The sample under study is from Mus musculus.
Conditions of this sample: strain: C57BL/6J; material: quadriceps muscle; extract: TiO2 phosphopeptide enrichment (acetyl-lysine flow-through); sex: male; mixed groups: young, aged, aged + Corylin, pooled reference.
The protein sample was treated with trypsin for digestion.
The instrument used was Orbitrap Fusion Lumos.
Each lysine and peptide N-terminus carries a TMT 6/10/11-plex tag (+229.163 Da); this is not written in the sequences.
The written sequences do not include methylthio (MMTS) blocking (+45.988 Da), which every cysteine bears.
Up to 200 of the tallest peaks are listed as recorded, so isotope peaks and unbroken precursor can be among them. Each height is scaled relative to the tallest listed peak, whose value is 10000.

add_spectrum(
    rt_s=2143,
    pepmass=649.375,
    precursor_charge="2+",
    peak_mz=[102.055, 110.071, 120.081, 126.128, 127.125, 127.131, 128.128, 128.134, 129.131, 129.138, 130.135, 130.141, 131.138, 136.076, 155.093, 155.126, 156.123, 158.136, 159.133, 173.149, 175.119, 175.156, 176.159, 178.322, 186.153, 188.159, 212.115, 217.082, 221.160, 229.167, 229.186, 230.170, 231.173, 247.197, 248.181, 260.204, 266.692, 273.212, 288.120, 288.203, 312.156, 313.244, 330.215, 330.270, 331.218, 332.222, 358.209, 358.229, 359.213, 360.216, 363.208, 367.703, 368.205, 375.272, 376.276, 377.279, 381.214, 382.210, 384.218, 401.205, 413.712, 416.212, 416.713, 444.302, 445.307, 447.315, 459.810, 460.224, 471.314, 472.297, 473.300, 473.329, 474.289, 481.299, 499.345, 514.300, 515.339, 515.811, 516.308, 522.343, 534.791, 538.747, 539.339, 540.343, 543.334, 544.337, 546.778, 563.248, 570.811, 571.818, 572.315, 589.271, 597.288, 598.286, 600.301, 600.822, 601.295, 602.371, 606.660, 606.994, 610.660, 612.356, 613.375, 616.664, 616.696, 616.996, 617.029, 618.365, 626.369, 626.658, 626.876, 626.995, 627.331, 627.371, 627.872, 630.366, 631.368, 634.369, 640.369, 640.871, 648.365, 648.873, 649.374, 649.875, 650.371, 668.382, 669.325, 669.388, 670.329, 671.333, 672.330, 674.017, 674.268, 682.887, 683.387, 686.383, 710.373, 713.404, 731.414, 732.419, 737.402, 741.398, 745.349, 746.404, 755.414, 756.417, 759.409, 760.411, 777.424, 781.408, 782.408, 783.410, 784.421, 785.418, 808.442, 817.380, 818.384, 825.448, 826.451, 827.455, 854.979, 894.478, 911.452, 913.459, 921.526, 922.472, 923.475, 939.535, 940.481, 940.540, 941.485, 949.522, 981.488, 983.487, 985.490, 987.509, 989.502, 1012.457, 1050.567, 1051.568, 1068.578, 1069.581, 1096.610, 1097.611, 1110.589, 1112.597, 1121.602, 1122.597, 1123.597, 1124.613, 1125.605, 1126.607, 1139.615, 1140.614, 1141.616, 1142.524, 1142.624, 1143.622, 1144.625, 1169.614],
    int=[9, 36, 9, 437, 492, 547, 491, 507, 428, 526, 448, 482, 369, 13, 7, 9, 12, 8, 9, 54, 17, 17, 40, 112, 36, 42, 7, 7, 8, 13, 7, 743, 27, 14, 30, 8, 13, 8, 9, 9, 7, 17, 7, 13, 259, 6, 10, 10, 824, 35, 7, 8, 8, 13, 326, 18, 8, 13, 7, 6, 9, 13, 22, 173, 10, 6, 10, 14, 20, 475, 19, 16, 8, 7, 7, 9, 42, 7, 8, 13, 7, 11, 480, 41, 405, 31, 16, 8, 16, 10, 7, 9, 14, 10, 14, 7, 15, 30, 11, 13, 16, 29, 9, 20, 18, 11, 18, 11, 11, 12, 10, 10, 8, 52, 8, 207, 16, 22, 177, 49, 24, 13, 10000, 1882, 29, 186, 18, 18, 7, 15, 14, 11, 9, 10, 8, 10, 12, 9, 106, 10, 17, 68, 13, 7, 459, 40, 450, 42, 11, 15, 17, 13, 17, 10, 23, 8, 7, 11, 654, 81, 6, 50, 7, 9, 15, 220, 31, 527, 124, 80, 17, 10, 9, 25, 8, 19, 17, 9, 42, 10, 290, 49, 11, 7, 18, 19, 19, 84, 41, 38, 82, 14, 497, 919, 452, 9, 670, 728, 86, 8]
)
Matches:
1. EIASEYK 0.99
Modifications: only the fixed ones
Chemical formula: C53[13C]8H98N10[15N]2O18
Calculated mass: 1296.7331 Da
Explained intensity: 80%
Cleavages seen: 6 of 6
Protein's organism: Mus musculus
Precursor neutral mass: 1296.735 Da
Order not shown by the fragments: none
Peaks accounted for:
376.276,y1 +K
539.339,y2 +Y
668.382,y3 +E
755.414,y4 +S
826.451,y5 +A
939.535,y6 +I
359.213,b1 +E
472.297,b2 +I
543.334,b3 +A
630.366,b4 +S
759.409,b5 +E
922.472,b6 +Y
650.371,y3-H2O
737.402,y4-H2O
808.442,y5-H2O
921.526,y6-H2O
612.356,b4-H2O
741.398,b5-H2O
331.218,a1
444.302,a2
515.339,a3
602.371,a4
731.414,a5
894.478,a6
640.369,prec-H2O++
649.374,prec++
217.082,SE internal
288.120,ASE internal
401.205,IASE internal
102.055,imm. E
136.076,imm. Y
230.170,cleaved tag
126.128,tag reporter
127.125,tag reporter
127.131,tag reporter
128.128,tag reporter
128.134,tag reporter
129.131,tag reporter
129.138,tag reporter
130.135,tag reporter
130.141,tag reporter
131.138,tag reporter
231.173,cleaved tag isotope
332.222,a1 isotope
360.216,b1 isotope
377.279,y1 isotope
445.307,a2 isotope
473.300,b2 isotope
540.343,y2 isotope
544.337,b3 isotope
631.368,b4 isotope
640.871,prec-H2O++ isotope
649.875,prec++ isotope
669.388,y3 isotope
732.419,a5 isotope
756.417,y4 isotope
760.411,b5 isotope
827.455,y5 isotope
923.475,b6 isotope
940.540,y6 isotope